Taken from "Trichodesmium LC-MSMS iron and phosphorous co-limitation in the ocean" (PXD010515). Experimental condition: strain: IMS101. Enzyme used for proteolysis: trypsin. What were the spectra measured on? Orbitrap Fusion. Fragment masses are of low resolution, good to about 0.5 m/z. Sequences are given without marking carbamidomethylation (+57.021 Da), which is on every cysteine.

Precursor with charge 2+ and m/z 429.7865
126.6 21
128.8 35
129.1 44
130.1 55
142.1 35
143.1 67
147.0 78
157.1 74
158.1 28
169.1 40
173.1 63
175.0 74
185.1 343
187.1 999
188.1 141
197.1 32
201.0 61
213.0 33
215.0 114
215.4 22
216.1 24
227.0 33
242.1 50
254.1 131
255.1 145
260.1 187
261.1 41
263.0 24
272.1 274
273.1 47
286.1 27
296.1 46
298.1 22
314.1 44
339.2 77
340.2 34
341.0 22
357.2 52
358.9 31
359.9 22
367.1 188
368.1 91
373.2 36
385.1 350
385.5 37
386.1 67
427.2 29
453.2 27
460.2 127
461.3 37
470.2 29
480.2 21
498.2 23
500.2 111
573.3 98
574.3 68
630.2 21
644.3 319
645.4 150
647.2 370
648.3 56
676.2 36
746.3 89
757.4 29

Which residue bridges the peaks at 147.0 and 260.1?
The difference is 113.1, which corresponds to leucine or isoleucine (L/I), residue mass 113.1.

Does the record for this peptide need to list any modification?
None to report.

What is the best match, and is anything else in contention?
1. TLALSILK [0.99]

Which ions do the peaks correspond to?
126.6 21 none
128.8 35 none
129.1 44 none
130.1 55 none
142.1 35 none
143.1 67 none
147.0 78 y1
157.1 74 none
158.1 28 none
169.1 40 none
173.1 63 none
175.0 74 none
185.1 343 none
187.1 999 a2
188.1 141 none
197.1 32 b2-H2O
201.0 61 none
213.0 33 none
215.0 114 b2
215.4 22 none
216.1 24 none
227.0 33 none
242.1 50 y2-H2O
254.1 131 none
255.1 145 none
260.1 187 y2
261.1 41 none
263.0 24 none
272.1 274 none
273.1 47 none
286.1 27 b3
296.1 46 none
298.1 22 none
314.1 44 none
339.2 77 none
340.2 34 none
341.0 22 none
357.2 52 none
358.9 31 none
359.9 22 none
367.1 188 none
368.1 91 none
373.2 36 y3
385.1 350 none
385.5 37 none
386.1 67 none
427.2 29 none
453.2 27 none
460.2 127 y4
461.3 37 y4 iso1
470.2 29 none
480.2 21 none
498.2 23 none
500.2 111 none
573.3 98 y5
574.3 68 none
630.2 21 none
644.3 319 y6
645.4 150 y6 iso1
647.2 370 none
648.3 56 none
676.2 36 none
746.3 89 none
757.4 29 y7

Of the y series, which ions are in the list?
y1, y2, y3, y4, y5, y6 and y7.

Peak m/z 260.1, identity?
m/z 260.1 is identified as y2, representing the last 2 residues (LK), charge 1+.

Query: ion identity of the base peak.
The ion at m/z 187.1 is a2, corresponding to the first 2 residues (TL), charge 1+, minus CO.

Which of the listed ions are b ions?
b2 and b3.